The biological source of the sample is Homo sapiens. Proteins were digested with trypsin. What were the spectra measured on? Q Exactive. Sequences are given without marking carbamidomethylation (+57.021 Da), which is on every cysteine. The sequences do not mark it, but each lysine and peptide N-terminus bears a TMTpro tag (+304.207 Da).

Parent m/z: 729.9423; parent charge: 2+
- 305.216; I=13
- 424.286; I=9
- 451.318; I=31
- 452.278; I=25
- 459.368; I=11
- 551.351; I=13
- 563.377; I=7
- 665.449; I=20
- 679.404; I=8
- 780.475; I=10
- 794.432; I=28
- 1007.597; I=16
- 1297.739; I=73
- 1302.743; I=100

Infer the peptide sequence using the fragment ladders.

The precursor appears at m/z 729.9423 with charge 2+; its neutral mass is 1457.870 Da.

y ions in order from the C-terminus, measured from water plus a proton (19.018):
y1 451.318: +432.300 = K(+304.21)
y3 665.449: +214.131 = a gap (could be L/I + T, in either order)
y4 780.475: +115.026 = D
y6 1007.597: +227.122 = a gap (could be A + R, or L/I + N, or Q + V, in either order)
Difference between MH+ and the last y ion: 451.28 = F with the terminal +304.21

Start at 1.007 (a proton) and follow the b series from the N-terminus:
b1 452.278: +451.271 = F with the terminal +304.21
b2 551.351: +99.073 = V
b3 679.404: +128.053 = Q
b4 794.432: +115.028 = D
From the last b ion up to MH+ less water: 646.43 = residues not identified by this step

Combined: FVQD[214.131 Da]K. These steps give only the mass of each gap.

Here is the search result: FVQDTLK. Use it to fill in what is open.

- TL: calculated 214.132, observed 214.131
Calculated mass 1457.874 Da; observed 1457.870 Da.

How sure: confident
What each peak is:
y1: 451.32
b4: 794.43
b1: 452.28
y3: 665.45
y6: 1007.60
tag ion: 305.22
b2: 551.35
y4: 780.48
a1: 424.29
b3: 679.40